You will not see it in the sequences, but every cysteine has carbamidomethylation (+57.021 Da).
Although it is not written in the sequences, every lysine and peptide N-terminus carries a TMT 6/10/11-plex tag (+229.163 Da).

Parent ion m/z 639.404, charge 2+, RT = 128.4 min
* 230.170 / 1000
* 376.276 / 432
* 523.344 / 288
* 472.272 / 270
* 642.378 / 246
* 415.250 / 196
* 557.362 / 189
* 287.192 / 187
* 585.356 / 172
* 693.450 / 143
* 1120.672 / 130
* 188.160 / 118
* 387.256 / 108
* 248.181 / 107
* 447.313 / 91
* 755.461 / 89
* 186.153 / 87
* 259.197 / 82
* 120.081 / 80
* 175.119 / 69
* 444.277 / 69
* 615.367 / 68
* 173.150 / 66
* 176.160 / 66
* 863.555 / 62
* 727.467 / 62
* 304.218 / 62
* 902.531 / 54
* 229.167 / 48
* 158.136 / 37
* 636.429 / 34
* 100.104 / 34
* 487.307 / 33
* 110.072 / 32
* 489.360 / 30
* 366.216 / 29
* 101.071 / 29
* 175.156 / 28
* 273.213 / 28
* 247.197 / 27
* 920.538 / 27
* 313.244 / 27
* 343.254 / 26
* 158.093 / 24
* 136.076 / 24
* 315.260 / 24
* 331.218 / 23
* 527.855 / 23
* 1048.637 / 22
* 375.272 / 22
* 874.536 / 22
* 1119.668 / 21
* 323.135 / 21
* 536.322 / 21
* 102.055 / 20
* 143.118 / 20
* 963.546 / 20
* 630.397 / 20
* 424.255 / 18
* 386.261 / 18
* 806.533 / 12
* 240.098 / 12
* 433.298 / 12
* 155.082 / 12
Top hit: GQGIGIFK
Posterior probability: 99%
Other possibilities: nothing close
Theoretical neutral mass: 1276.7909 Da; Backbone bonds with an ion: 7 of 7; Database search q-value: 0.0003; Taxon: Emiliania huxleyi; Precursor neutral mass: 1276.793 Da; Order taken from the database: none
Annotated peaks:
m/z 101.071: imm Q
m/z 120.081: imm F
m/z 230.170: whole tag
m/z 259.197: a1
m/z 287.192: b1
m/z 376.276: y1
m/z 387.256: a2
m/z 415.250: b2
m/z 444.277: a3
m/z 472.272: b3
m/z 523.344: y2
m/z 557.362: a4
m/z 585.356: b4
m/z 630.397: p-H2O 2+
m/z 636.429: y3
m/z 642.378: b5
m/z 693.450: y4
m/z 727.467: a6
m/z 755.461: b6
m/z 806.533: y5
m/z 863.555: y6
m/z 874.536: a7
m/z 902.531: b7

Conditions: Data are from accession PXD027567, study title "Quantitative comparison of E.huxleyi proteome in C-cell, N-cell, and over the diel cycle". Taxon: Emiliania huxleyi. Cells sonicated in SDS buffer, FASP/on-filter tryptic digest, TMT labelling, C18 desalting; nanoLC (EASY-nLC 1000, C18, 4 h gradient) on Q Exactive HF. The peptides come from proteins digested with trypsin. Acquired on Q Exactive HF with HCD.